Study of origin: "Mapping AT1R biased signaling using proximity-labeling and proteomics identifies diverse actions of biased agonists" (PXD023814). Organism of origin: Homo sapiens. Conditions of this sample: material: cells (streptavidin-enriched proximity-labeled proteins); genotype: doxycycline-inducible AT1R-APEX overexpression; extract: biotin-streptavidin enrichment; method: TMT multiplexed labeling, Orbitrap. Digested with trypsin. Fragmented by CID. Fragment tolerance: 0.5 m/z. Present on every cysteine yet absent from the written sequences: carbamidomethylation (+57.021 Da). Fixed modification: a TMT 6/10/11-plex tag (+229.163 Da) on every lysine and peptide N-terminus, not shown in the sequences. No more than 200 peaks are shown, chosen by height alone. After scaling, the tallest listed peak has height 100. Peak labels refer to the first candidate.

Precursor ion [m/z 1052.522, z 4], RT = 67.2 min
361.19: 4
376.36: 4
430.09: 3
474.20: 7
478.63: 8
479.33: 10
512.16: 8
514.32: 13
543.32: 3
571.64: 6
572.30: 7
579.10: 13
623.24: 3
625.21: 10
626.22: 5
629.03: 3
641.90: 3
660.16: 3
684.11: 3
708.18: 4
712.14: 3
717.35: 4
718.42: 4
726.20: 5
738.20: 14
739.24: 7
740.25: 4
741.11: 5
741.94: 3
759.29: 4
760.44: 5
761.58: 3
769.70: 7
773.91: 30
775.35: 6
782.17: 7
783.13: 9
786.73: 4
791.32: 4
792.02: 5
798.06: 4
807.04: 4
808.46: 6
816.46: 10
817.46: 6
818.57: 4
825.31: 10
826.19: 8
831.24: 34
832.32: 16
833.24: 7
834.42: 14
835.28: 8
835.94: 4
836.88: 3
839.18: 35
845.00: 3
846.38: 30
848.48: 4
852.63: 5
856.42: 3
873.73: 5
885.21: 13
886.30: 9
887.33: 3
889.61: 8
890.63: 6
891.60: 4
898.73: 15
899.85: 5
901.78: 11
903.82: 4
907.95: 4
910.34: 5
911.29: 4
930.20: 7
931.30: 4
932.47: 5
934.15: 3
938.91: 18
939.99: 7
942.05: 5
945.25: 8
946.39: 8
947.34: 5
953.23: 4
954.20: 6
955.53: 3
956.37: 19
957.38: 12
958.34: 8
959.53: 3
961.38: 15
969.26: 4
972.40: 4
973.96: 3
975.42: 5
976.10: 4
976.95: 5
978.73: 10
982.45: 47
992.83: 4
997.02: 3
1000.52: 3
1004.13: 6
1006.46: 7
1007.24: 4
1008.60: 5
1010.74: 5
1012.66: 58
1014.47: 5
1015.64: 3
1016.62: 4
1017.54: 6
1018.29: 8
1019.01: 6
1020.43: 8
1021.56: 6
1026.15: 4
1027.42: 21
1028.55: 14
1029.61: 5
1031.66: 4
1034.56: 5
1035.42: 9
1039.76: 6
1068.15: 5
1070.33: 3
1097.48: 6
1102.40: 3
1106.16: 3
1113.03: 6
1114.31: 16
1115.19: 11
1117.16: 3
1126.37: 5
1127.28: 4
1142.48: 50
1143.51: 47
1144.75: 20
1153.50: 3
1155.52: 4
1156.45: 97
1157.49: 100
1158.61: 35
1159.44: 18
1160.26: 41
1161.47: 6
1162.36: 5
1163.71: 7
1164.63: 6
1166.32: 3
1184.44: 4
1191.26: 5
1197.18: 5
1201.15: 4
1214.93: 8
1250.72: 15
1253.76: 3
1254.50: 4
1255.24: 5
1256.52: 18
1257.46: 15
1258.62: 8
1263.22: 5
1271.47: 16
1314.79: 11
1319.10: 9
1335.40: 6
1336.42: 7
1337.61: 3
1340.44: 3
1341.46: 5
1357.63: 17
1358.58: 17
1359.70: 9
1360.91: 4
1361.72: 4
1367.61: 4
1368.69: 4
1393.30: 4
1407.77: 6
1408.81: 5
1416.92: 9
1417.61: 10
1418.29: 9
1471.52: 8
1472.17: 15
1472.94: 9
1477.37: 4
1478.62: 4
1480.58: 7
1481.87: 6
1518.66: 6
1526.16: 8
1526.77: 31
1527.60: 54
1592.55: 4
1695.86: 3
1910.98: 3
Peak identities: 361.19 y(3), 474.20 y(4), 660.16 y(5), 717.35 y(6), 831.24 y(8), 1142.48 y(11), 1256.52 y(12), 1357.63 y(13), 1114.31 y(21)²⁺, 1526.16 y(29)²⁺, 623.24 b(3), 738.20 b(4), 885.21 b(5), 956.37 b(6), 478.63 b(6)²⁺, 1027.42 b(7), 1156.45 b(8), 1319.10 b(22)²⁺, 514.32 b(7)²⁺ or y(10)-H2O²⁺, 739.24 b(4) iso1, 832.32 y(8) iso1, 886.30 b(5) iso1, 957.38 b(6) iso1, 1028.55 b(7) iso1, 1257.46 y(12) iso1, 1358.58 y(13) iso1
Candidate peptides: {"VMYDFAAEPGNNELTVNEGEIITITNPDVGGGWLEGR": "high"}
Calculated mass: 4206.0418 Da
Matched intensity: 23%
Source protein: Sorting nexin-9 (SNX9, Q9Y5X1)
Organism: Homo sapiens